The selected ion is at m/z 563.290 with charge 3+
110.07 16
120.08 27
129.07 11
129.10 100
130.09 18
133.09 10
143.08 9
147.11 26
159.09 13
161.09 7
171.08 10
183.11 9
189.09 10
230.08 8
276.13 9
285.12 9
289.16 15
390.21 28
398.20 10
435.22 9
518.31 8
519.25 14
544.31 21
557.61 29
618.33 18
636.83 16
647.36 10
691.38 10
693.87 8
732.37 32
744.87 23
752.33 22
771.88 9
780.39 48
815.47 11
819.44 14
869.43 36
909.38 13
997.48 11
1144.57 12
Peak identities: 147.11 [y1+]; 390.21 [y3+]; 519.25 [y4+]; 618.33 [y5+]; 732.37 [y6+]; 869.43 [y7+]; 435.22 [y7++]; 997.48 [y8+]; 1144.57 [y9+]; 744.87 [y13++]; 780.39 [y14++]; 544.31 [b6+]; 691.38 [b7+]; 819.44 [b8+]; 129.10 [y1-H2O+]; 130.09 [y1-NH3+]; 771.88 [y14-NH3++]; 183.11 [b2-NH3+]; 120.08 [b3-H2O++]; 557.61 [prec-NH3+++]; 129.07 [internal AG]; 276.13 [internal FQ]; 110.07 [immonium H]; 159.09 [immonium W]
Best candidate: KAGSSIFQHNVEGWK
ID confidence: confident, 99%
Chemical formula: C76H114N22O22; Theoretical neutral mass: 1686.8478 Da; Backbone bonds with an ion: 10 of 14; Species: Homo sapiens; Precursor neutral mass: 1686.848 Da; Stretches of unproven order: G3-I6, G13-W14

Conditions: Source organism: Homo sapiens. The sample was digested using trypsin. Peptide fragmentation: HCD.